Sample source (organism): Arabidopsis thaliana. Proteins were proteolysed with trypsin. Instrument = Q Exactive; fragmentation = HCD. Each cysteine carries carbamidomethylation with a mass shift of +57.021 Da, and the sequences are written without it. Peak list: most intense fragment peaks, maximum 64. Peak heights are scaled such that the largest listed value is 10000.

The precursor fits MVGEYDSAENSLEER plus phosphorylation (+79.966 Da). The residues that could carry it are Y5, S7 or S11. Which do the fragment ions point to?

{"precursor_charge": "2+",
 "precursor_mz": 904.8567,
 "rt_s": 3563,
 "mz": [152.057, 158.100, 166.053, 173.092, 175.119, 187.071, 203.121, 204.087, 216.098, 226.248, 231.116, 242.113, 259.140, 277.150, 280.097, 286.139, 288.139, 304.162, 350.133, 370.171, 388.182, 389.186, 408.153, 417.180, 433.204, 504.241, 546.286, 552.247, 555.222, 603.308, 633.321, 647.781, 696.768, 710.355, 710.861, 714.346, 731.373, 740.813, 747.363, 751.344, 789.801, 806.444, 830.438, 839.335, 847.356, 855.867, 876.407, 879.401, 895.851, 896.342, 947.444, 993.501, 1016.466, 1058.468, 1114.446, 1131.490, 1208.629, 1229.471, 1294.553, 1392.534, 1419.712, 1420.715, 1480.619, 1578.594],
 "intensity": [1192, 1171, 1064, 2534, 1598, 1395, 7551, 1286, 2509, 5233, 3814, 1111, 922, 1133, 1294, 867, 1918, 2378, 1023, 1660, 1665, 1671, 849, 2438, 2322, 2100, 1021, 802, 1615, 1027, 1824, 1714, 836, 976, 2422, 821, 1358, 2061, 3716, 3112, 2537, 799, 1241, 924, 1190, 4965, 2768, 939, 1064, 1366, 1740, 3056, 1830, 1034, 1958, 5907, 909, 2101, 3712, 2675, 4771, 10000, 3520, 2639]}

What is seen for y9 at 1114.446 and y10 at 1229.471 fits S7 and does not fit Y5. Ion evidence (y5 at 633.321, y6 at 747.363 and y7 at 876.407) fits S7, not S11. Modification site S7, peptide MVGEYDS[+79.9663]AENSLEER.

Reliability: 0.99
Assigned peaks: y1 at 175.119, y2 at 304.162, y3 at 433.204, y4 at 546.286, y5 at 633.321, y6 at 747.363, y7 at 876.407, y8 at 947.444, y9 at 1114.446, y10 at 1229.471, y11 at 1392.534, y11(2+) at 696.768, y13 at 1578.594, y13(2+) at 789.801, y14(2+) at 839.335, b2 at 231.116, b3 at 288.139, b4 at 417.180, y9-98 at 1016.466, y10-98 at 1131.490, y11-98 at 1294.553, y11-98(2+) at 647.781, y13-98 at 1480.619, y13-98(2+) at 740.813, a2 at 203.121, a4 at 389.186, precursor-98(2+) at 855.867, precursor-18(2+) at 895.851, precursor-17(2+) at 896.342, int GE at 187.071, int VGE at 286.139, int GEY at 350.133